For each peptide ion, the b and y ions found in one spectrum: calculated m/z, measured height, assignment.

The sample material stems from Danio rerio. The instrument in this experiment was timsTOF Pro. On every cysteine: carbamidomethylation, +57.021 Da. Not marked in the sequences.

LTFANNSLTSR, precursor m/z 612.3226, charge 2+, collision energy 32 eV
362.207 = 999 (b(3))
433.245 = 921 (b(4))
476.283 = 281 (y(4))
563.315 = 702 (y(5))
661.330 = 406 (b(6))
677.358 = 593 (y(6))
791.401 = 156 (y(7))
862.438 = 453 (y(8))
1009.506 = 656 (y(9))
1110.554 = 328 (y(10))

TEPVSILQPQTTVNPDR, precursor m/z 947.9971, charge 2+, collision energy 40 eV
231.098 = 78 (b(2))
328.150 = 340 (b(3))
387.199 = 567 (y(3))
427.219 = 609 (b(4))
501.242 = 347 (y(4))
514.251 = 453 (b(5))
600.310 = 184 (y(5))
627.335 = 397 (b(6))
701.358 = 290 (y(6))
740.419 = 716 (b(7))
802.405 = 333 (y(7))
868.477 = 659 (b(8))
930.464 = 71 (y(8))
1027.517 = 999 (y(9))
1093.589 = 135 (b(10))
1155.575 = 290 (y(10))
1268.659 = 340 (y(11))
1381.743 = 298 (y(12))
1394.753 = 85 (b(13))
1508.796 = 64 (b(14))

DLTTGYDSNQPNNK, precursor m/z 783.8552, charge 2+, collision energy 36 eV
229.118 = 347 (b(2))
261.156 = 139 (y(2))
330.166 = 784 (b(3))
375.199 = 361 (y(3))
431.214 = 333 (b(4))
472.251 = 999 (y(4))
488.235 = 326 (b(5))
600.310 = 62 (y(5))
651.298 = 194 (b(6))
714.353 = 312 (y(6))
766.325 = 270 (b(7))
801.385 = 278 (y(7))
853.357 = 194 (b(8))
916.412 = 326 (y(8))
967.400 = 62 (b(9))
1079.475 = 430 (y(9))
1095.459 = 250 (b(10))
1136.497 = 139 (y(10))
1237.544 = 132 (y(11))
1338.592 = 222 (y(12))

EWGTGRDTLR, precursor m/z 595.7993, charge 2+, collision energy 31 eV
288.203 = 176 (y(2))
316.129 = 331 (b(2))
373.151 = 206 (b(3))
389.251 = 999 (y(3))
474.198 = 171 (b(4))
504.278 = 201 (y(4))
687.321 = 191 (b(6))
717.400 = 120 (y(6))
802.348 = 271 (b(7))
818.448 = 50 (y(7))
875.469 = 70 (y(8))
903.396 = 95 (b(8))
1016.480 = 105 (b(9))

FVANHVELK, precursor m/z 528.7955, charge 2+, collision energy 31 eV
247.144 = 175 (b(2))
260.197 = 127 (y(2))
318.181 = 57 (b(3))
389.239 = 378 (y(3))
432.224 = 111 (b(4))
488.308 = 543 (y(4))
569.283 = 257 (b(5))
625.367 = 197 (y(5))
668.352 = 49 (b(6))
739.410 = 238 (y(6))
797.394 = 205 (b(7))
810.447 = 999 (y(7))
909.515 = 122 (y(8))
910.478 = 84 (b(8))

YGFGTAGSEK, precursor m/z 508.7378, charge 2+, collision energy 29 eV
221.092 = 147 (b(2))
276.155 = 89 (y(2))
363.187 = 178 (y(3))
368.160 = 89 (b(3))
420.209 = 236 (y(4))
425.182 = 82 (b(4))
491.246 = 241 (y(5))
592.294 = 291 (y(6))
597.267 = 108 (b(6))
649.315 = 999 (y(7))
796.384 = 453 (y(8))
853.405 = 847 (y(9))

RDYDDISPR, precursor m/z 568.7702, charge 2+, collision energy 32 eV
272.135 = 348 (b(2))
272.172 = 440 (y(2))
359.204 = 136 (y(3))
435.199 = 248 (b(3))
472.288 = 869 (y(4))
550.226 = 397 (b(4))
587.315 = 639 (y(5))
665.253 = 999 (b(5))
702.342 = 329 (y(6))
778.337 = 149 (b(6))
865.369 = 484 (b(7))
865.405 = 248 (y(7))
962.421 = 136 (b(8))
980.432 = 174 (y(8))